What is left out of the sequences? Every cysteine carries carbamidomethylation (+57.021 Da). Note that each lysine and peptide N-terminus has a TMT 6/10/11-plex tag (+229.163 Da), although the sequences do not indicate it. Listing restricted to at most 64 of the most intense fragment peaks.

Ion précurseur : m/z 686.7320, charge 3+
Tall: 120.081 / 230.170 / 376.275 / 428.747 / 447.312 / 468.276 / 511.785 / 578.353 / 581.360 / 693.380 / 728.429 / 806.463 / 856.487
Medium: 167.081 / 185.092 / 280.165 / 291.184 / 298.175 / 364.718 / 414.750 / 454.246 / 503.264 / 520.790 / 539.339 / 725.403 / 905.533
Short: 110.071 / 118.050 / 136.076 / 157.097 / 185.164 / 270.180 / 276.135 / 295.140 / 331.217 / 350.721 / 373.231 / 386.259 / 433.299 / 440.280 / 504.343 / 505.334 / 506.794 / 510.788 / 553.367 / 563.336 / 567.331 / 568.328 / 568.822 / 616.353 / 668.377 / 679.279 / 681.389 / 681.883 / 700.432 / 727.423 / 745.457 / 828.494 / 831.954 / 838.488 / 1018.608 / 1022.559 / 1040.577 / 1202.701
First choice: THLFQPSLVLDMAK
How sure: confident, 99%
Other contenders: n/a
Molecular formula: C89[13C]8H158N20[15N]2O24S; Calculated monoisotopic mass: 2057.1749 Da; Error: -0.4 ppm; Matched intensity: 79%; Bond coverage: 12 of 13; Source protein: Retinol-binding protein 3 (RBP3, P10745); Position in protein: 20-33; Cleavage: one end was not made by the enzyme; Residues whose order the peaks leave open: P6-S7
Peak annotations: 110.071 is H immonium, 120.081 is F immonium, 157.097 is int PS-CO, 167.081 is int PS-H2O, 185.092 is int PS, 230.170 is tag ion, 276.135 is int FQ, 280.165 is int PSL-H2O, 291.184 is b3^2+, 298.175 is int PSL, 331.217 is b1, 364.718 is b4^2+, 376.275 is y1, 428.747 is b5^2+, 440.280 is a2, 447.312 is y2, 468.276 is b2, 511.785 is b7-H2O^2+, 520.790 is b7^2+, 553.367 is a3, 568.328 is b8-H2O^2+, 568.822 is b8-NH3^2+, 578.353 is y3, 581.360 is b3, 693.380 is y4, 700.432 is a4, 728.429 is b4, 806.463 is y5, 828.494 is a5, 856.487 is b5, 905.533 is y6, 1018.608 is y7, 1022.559 is b7-H2O, 1040.577 is b7, 1202.701 is y9

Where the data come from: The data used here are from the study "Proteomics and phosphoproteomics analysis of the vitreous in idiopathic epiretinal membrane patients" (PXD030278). The origin of the sample is Homo sapiens. Proteolytic enzyme: trypsin. Which instrument and fragmentation? Orbitrap Exploris 480 and HCD.